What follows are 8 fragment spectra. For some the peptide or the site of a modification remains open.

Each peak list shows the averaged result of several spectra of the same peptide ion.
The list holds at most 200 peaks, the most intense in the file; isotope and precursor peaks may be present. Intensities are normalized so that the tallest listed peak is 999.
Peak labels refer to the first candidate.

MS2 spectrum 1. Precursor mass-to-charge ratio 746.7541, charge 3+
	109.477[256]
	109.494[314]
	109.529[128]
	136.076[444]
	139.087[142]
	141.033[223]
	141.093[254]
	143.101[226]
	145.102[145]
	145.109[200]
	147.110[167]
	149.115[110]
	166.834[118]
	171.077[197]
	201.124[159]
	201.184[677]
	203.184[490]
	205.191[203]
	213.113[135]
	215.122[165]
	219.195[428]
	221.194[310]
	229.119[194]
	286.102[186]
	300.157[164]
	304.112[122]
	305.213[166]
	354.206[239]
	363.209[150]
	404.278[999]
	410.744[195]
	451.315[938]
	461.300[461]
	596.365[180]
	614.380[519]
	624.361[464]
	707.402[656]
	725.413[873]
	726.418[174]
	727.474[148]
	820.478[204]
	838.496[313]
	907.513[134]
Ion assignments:
136.076,Y immonium
201.124,int IS
229.119,int LD
286.102,int STD-H2O
300.157,int DAL
304.112,int STD
305.213,whole tag
404.278,b1
451.315,y1
461.300,b2
596.365,a3
614.380,y2
624.361,b3
707.402,b4-H2O
725.413,b4
726.418,b4+i
727.474,y3
820.478,b5-H2O
838.496,b5
907.513,b6-H2O
Ranked matches:
1. [iTRAQ8plex]-VGYTISTDALDALYK[iTRAQ8plex]: firm
Monoisotopic mass: 2237.2405 Da
Share of listed intensity explained: 58%
From protein: Dihydrolipoyllysine-residue acetyltransferase component 5 of pyruvate dehydrogenase complex, chloroplastic (EMB3003, Q9C8P0)
Species: Arabidopsis thaliana
Order taken from the database: S6-A12

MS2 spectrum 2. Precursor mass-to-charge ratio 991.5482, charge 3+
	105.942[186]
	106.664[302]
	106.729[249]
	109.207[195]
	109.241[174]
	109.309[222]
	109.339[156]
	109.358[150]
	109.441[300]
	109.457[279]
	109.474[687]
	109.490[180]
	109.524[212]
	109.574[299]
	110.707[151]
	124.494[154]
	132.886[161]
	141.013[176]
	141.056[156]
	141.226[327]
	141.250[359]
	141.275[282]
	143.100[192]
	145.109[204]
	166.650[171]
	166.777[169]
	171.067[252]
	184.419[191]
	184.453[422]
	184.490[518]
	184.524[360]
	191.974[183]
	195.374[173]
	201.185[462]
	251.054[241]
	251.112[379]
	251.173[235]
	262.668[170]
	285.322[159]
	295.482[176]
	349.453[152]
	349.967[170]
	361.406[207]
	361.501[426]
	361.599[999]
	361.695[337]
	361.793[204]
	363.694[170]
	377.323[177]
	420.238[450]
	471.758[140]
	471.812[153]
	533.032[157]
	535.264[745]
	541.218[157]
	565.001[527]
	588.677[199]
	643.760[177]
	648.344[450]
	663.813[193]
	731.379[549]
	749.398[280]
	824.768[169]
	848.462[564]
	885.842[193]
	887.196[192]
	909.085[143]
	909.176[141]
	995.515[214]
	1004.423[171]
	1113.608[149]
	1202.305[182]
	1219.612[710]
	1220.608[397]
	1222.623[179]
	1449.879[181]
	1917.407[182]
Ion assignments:
420.238,b1
535.264,b2
648.344,b3
731.379,b4-H2O
749.398,b4
848.462,b5
995.515,b6
1219.612,y11
1220.608,y11+i
Ranked matches:
1. [iTRAQ8plex]-DDITVFAALAK[iTRAQ8plex]PPTSQYVNASR: good
Monoisotopic mass: 2971.6228 Da
Share of listed intensity explained: 21%
From protein: Elongation factor 1-delta 1 (At1g30230, P48006)
Species: Arabidopsis thaliana
Order taken from the database: A7-K11, P12-R22

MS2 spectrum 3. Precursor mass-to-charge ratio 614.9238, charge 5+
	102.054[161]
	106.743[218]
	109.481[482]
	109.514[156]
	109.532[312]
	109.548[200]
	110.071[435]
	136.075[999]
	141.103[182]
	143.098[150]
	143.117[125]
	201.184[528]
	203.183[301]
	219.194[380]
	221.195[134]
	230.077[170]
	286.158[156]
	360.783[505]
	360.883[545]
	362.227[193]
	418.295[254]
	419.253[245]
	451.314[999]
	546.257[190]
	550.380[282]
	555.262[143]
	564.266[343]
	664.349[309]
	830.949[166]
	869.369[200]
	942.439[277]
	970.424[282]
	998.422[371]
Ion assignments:
102.054,E immonium
136.075,Y immonium
362.227,b1
419.253,b2
451.314,y1
550.380,y2
664.349,b5
942.439,b7
Ranked matches:
1. [iTRAQ8plex]-GGSTGYDNAVALPAGGRGDEEELVK[iTRAQ8plex]: good
Monoisotopic mass: 3069.5828 Da
Share of listed intensity explained: 33%
From protein: Oxygen-evolving enhancer protein 1-1, chloroplastic (PSBO1, P23321)
Species: Arabidopsis thaliana
Order taken from the database: S3-G5, Y6-D7, N8-L23

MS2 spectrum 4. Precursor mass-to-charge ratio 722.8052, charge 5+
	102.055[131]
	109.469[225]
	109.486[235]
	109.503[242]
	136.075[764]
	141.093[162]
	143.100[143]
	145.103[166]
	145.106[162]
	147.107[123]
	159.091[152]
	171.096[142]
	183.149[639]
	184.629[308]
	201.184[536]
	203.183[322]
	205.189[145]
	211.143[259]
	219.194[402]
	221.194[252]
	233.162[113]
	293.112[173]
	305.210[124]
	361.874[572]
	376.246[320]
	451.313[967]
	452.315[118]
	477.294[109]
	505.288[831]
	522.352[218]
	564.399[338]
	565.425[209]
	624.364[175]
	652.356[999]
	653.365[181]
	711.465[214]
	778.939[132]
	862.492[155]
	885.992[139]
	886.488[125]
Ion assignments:
102.055,E immonium
136.075,Y immonium
183.149,int PI-CO
211.143,int PI
293.112,int YE
305.210,whole tag
376.246,b1
451.313,y1
452.315,y1+i
477.294,a2
505.288,b2
564.399,y2
624.364,a3
652.356,b3
653.365,b3+i
711.465,y3
778.939,b8²⁺
862.492,b5
885.992,b10²⁺
886.488,b10²⁺+i
Ranked matches:
1. [iTRAQ8plex]-AEFPIFDK[iTRAQ8plex]VDVNGPSTAPIYEFLK[iTRAQ8plex]: good
Monoisotopic mass: 3608.9899 Da
Share of listed intensity explained: 59%
From protein: Phospholipid hydroperoxide glutathione peroxidase 1, chloroplastic (GPX1, P52032)
Species: Arabidopsis thaliana
Order taken from the database: P4-I5, F6-K8, V9-D10, V11-E21

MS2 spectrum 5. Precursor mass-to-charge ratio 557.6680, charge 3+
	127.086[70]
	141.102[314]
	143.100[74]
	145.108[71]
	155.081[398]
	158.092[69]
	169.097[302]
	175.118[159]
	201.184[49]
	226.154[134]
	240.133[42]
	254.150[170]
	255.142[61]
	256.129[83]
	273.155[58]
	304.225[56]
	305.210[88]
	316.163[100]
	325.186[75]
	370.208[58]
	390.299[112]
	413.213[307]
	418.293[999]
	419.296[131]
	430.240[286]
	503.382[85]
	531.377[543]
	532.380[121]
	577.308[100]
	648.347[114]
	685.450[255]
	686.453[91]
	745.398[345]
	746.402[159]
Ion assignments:
127.086,int PG-CO
141.102,int AP-CO
155.081,int PG
158.092,y1-NH3
169.097,int AP
175.118,y1
240.133,int AAP
254.150,int PGV
256.129,int PGT
305.210,whole tag
316.163,y3-NH3
325.186,int PGVA
390.299,a1
413.213,y4-NH3
418.293,b1
419.296,b1+i
430.240,y4
503.382,a2
531.377,b2
532.380,b2+i
577.308,y5
648.347,y6
685.450,b4
686.453,b4+i
745.398,y7
746.402,y7+i
Ranked matches:
1. [iTRAQ8plex]-LIPGVAAPAFPGTR: firm
Monoisotopic mass: 1669.9822 Da
Share of listed intensity explained: 91%
Order taken from the database: P3-G4, V5-A7, P11-T13

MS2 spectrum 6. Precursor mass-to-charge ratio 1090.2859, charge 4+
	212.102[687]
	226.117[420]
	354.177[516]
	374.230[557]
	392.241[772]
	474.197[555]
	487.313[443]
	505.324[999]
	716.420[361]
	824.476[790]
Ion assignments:
212.102,int PN
226.117,int PQ
354.177,int PQQ
392.241,b1
474.197,int PNFD
487.313,b2-H2O
505.324,b2
716.420,b4
824.476,y4
Ranked matches:
1. [iTRAQ8plex]-SIPNAGQEGGFPNFDPQQYVNTMQQVMHNPEFK[iTRAQ8plex]: tentative

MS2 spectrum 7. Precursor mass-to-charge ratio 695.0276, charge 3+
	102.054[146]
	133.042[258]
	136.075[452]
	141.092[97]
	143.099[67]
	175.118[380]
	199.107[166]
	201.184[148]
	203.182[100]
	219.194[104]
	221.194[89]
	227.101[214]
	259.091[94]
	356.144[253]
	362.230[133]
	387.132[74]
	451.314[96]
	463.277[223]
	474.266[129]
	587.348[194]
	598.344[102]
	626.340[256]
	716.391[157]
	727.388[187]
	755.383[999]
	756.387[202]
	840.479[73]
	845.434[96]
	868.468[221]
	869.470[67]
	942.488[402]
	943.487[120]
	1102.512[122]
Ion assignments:
102.054,E immonium
133.042,C(cam) immonium
136.075,Y immonium
175.118,y1
199.107,int PE-CO
227.101,int PE
259.091,int EE
356.144,int PEE
362.230,b1
387.132,int C[Carbamidomethyl]PE
463.277,b2
474.266,y4
587.348,y5
598.344,a3
626.340,b3
716.391,y6
727.388,a4
755.383,b4
756.387,b4+i
840.479,a5
845.434,y7
868.468,b5
869.470,b5+i
942.488,y8
943.487,y8+i
1102.512,y9
Ranked matches:
1. [iTRAQ8plex]-GTYEIIC[Carbamidomethyl]PEEIGLER: firm
Monoisotopic mass: 2082.0610 Da
Share of listed intensity explained: 89%
From protein: 2-isopropylmalate synthase 1, chloroplastic (IPMS1, Q9LPR4)
Species: Arabidopsis thaliana
Order taken from the database: G12-E14

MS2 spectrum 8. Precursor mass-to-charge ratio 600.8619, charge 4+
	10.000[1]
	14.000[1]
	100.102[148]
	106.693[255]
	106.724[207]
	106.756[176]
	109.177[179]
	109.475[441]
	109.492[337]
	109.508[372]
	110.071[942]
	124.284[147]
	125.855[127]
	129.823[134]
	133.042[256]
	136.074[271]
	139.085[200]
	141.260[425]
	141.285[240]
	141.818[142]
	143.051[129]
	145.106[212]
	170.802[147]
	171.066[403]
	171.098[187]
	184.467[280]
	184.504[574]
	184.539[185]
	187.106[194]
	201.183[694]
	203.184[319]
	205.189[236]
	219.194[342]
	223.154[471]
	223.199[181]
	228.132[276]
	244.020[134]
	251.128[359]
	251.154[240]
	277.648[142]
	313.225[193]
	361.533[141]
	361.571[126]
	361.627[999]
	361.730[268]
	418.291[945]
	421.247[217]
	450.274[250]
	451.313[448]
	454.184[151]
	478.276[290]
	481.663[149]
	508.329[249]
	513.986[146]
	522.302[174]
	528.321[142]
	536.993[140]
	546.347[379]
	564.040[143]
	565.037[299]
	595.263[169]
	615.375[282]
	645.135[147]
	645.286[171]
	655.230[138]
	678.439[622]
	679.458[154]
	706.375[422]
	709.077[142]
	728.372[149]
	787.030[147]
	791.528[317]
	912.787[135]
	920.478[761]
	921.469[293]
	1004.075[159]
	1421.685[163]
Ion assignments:
110.071,H immonium
133.042,C(cam) immonium
228.132,int LGG
418.291,b1
421.247,int GLIH
451.313,y1
508.329,y2
546.347,b3
678.439,y4
706.375,b4
791.528,y5
920.478,b6
921.469,b6+i
Ranked matches:
1. [iTRAQ8plex]-LGAC[Carbamidomethyl]VDVLGGLIHIGLGK[iTRAQ8plex]: good
Monoisotopic mass: 2399.4184 Da
Share of listed intensity explained: 29%
Order taken from the database: G2-A3, V5-D6, V7-H13, G15-L16

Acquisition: The sample is from Arabidopsis thaliana. Fragmentation was carried out by HCD.